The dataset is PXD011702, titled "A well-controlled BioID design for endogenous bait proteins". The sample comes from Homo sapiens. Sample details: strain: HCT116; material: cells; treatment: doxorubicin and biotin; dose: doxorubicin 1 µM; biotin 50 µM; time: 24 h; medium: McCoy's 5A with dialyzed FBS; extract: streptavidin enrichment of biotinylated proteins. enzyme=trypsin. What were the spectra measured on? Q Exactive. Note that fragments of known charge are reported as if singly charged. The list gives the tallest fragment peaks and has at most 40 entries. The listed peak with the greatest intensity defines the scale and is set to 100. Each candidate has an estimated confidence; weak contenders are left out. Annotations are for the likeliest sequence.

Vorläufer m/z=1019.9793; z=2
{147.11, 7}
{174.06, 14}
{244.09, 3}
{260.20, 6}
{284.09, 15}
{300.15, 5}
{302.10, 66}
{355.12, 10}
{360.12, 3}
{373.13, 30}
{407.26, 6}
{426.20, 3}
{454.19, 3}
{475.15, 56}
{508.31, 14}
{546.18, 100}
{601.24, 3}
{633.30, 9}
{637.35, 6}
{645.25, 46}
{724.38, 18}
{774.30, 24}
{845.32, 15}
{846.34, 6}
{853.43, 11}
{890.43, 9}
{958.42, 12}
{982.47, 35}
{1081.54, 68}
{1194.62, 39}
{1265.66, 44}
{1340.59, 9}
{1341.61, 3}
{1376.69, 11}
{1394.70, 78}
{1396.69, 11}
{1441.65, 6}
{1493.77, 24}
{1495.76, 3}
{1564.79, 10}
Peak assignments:
- y(1), 147.11
- y(2), 260.20
- y(3), 407.26
- y(4), 508.31
- y(5), 637.35
- y(6), 724.38
- y(7), 853.43
- y(8), 982.47
- y(9), 1081.54
- y(10), 1194.62
- y(11), 1265.66
- y(12), 1394.70
- y(13), 1493.77
- y(14), 1564.79
- b(1), 174.06
- b(3), 360.12
- b(4), 475.15
- b(5), 546.18
- b(6), 645.25
- b(7), 774.30
- b(8), 845.32
- b(9), 958.42
- y(12)-H2O, 1376.69
- internal GDA, 244.09
- internal EGD-H2O, 284.09
- internal AVE, 300.15
- internal EGD, 302.10
- internal EGDA, 373.13
Candidate sequences:
- [+42.0106]-MEGDAVEAIVEESETFIK, near certain
Modifications: acetylation on the N-terminus
Molecular formula: C88H139N19O34S
Theoretical neutral mass: 2037.9453 Da
Mass error: -0.6 ppm
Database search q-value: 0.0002
Protein: Transcriptional repressor CTCF (CTCF, P49711)
Location: 1-18
Protein's organism: Homo sapiens
Order not shown by the fragments: E2-G3